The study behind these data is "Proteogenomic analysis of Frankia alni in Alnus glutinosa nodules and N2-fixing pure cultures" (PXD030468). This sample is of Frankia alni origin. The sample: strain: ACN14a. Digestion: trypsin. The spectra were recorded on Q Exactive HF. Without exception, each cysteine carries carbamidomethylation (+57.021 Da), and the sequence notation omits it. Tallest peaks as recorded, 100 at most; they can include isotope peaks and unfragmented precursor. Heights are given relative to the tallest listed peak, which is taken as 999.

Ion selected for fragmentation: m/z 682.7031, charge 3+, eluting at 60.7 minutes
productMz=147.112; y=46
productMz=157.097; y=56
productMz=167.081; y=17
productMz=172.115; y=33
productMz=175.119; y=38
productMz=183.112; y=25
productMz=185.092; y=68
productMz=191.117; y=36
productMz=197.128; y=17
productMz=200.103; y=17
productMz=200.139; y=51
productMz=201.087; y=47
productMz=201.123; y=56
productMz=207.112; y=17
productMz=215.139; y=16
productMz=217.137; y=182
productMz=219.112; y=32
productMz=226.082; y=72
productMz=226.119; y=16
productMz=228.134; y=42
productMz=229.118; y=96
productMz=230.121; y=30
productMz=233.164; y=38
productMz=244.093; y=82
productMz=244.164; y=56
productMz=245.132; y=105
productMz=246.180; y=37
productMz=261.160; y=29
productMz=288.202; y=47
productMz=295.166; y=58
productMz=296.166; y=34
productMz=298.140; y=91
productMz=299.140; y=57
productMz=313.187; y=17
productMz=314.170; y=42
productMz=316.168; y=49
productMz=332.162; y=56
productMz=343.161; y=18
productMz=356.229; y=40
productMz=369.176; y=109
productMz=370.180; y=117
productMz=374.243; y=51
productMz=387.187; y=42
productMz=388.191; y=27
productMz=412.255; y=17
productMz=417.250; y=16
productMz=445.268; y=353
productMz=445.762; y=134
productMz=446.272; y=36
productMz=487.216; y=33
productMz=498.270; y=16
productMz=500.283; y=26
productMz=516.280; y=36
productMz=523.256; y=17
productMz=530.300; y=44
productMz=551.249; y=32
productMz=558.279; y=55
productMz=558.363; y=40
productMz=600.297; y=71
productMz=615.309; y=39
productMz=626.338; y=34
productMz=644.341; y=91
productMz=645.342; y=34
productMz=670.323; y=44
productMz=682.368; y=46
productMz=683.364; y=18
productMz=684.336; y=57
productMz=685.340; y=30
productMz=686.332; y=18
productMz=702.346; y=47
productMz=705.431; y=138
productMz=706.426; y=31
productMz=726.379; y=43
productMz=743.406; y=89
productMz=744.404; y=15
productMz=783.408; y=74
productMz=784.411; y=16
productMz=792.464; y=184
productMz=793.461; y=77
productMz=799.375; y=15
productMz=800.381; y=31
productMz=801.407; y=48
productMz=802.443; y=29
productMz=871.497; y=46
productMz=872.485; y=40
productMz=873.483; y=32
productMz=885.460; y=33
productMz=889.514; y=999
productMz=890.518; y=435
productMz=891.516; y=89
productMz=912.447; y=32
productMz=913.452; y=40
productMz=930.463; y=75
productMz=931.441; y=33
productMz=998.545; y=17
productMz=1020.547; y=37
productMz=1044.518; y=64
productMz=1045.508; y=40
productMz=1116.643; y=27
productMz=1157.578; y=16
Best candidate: MLAEIGSVENIPSFIAQVK, probability 0.99
PTMs: none
Formula: C92H152N22O28S
Source protein: Citrate synthase (gltA, Q0RUE9)
Protein's organism: Frankia alni
Assigned peaks: 147.112 (y1), 246.180 (y2), 374.243 (y3), 558.363 (y5), 705.431 (y6), 792.464 (y7), 889.514 (y8), 445.268 (y8++), 1116.643 (y10), 245.132 (b2), 316.168 (b3), 615.309 (b6), 702.346 (b7), 801.407 (b8), 930.463 (b9), 1044.518 (b10), 1157.578 (b11), 356.229 (y3-H2O), 871.497 (y8-H2O), 872.485 (y8-NH3), 684.336 (b7-H2O), 783.408 (b8-H2O), 912.447 (b9-H2O), 217.137 (a2), 157.097 (int. PS-CO), 167.081 (int. PS-H2O), 185.092 (int. PS), 200.103 (int. AQ), 200.139 (int. NI-CO), 201.087 (int. AE), 201.123 (int. VE-CO), 226.082 (int. EN-H2O), 228.134 (int. NI), 229.118 (int. VE), 233.164 (int. FI-CO), 244.093 (int. EN), 261.160 (int. FI), 313.187 (int. IAQ), 314.170 (int. LAE), 332.162 (int. PSF), 343.161 (int. VEN), 387.187 (int. EIGS), 412.255 (int. IAQV), 516.280 (int. PSFIA), 644.341 (int. PSFIAQ), 230.121 (int. VE isotope), 645.342 (int. PSFIAQ isotope), 685.340 (b7-H2O isotope), 784.411 (b8-H2O isotope), 793.461 (y7 isotope), 873.483 (y8-NH3 isotope), 890.518 (y8 isotope), 891.516 (y8 2nd isotope)